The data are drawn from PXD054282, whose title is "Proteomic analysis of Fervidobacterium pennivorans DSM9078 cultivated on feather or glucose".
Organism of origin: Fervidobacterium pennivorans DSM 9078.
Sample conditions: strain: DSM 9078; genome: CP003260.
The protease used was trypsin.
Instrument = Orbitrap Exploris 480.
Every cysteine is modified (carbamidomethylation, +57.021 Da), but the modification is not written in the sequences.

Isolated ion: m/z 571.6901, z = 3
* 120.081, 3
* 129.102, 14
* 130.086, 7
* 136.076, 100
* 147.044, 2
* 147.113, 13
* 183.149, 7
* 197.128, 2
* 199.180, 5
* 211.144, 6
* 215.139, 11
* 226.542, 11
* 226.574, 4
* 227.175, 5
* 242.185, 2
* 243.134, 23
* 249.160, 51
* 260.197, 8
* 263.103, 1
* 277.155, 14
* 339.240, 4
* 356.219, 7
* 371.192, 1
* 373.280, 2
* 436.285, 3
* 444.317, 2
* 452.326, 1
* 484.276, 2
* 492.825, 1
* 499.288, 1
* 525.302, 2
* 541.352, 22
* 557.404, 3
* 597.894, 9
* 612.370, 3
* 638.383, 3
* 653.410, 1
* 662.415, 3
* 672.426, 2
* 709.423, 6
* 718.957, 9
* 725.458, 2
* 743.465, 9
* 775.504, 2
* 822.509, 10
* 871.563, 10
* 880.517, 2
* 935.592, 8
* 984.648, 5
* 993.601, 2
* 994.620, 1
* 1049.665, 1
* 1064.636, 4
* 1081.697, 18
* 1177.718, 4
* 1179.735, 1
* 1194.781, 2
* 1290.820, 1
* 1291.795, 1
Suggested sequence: YLLELPLKADIALIK (99%)
PTMs: none | Formula: C83H141N17O21 | Theoretical neutral mass: 1712.0488 Da | Mass error: -0.2 ppm | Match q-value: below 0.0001 | Species: Fervidobacterium pennivorans | Neutral mass: 1712.048 Da | Stretches of unproven order: none
Fragment annotation: 129.102: y_1-H2O; 130.086: y_1-NH3; 136.076: immonium Y; 147.113: y_1; 183.149: internal LP-CO; 199.180: internal LL-CO; 211.144: internal LP; 215.139: internal LE-CO; 227.175: internal LL; 242.185: y_2-H2O; 243.134: internal LE; 249.160: a_2; 260.197: y_2; 277.155: b_2; 339.240: internal PLK; 356.219: internal LLE; 371.192: internal ADIA; 373.280: y_3; 436.285: y_8++; 444.317: y_4; 452.326: internal LPLK; 492.825: y_9++; 525.302: internal PLKAD; 541.352: y_10++; 557.404: y_5; 597.894: y_11++; 638.383: internal PLKADI; 653.410: y_12-H2O++; 662.415: y_12++; 672.426: y_6; 718.957: y_13++; 725.458: y_7-H2O; 743.465: y_7; 775.504: y_14++; 871.563: y_8; 984.648: y_9; 1081.697: y_10; 1194.781: y_11